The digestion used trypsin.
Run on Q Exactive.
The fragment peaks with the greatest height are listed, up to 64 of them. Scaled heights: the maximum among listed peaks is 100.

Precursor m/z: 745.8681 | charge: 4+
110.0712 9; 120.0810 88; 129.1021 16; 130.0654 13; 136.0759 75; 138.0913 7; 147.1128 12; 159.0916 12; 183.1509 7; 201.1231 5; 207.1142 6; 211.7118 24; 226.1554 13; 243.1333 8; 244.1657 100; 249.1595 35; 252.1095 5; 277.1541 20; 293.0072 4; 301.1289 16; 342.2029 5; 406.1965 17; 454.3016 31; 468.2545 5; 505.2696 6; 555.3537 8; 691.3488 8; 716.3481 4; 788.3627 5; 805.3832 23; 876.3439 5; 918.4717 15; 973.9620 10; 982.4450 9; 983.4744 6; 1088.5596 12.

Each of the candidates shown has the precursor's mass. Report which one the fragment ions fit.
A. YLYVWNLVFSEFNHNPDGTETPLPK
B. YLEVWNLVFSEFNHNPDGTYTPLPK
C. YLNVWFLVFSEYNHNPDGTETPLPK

B

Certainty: 99%
Assignments: 147.1128 -> y1, 244.1657 -> y2, 454.3016 -> y4, 555.3537 -> y5, 1088.5596 -> y10, 277.1541 -> b2, 406.1965 -> b3, 505.2696 -> b4, 691.3488 -> b5, 805.3832 -> b6, 918.4717 -> b7, 129.1021 -> y1-H2O, 226.1554 -> y2-H2O, 788.3627 -> b6-NH3, 249.1595 -> a2, 243.1333 -> internal-LE, 252.1095 -> internal-NH, 301.1289 -> internal-WN, 342.2029 -> internal-LEV, 110.0712 -> imm. H, 120.0810 -> imm. F, 136.0759 -> imm. Y, 159.0916 -> imm. W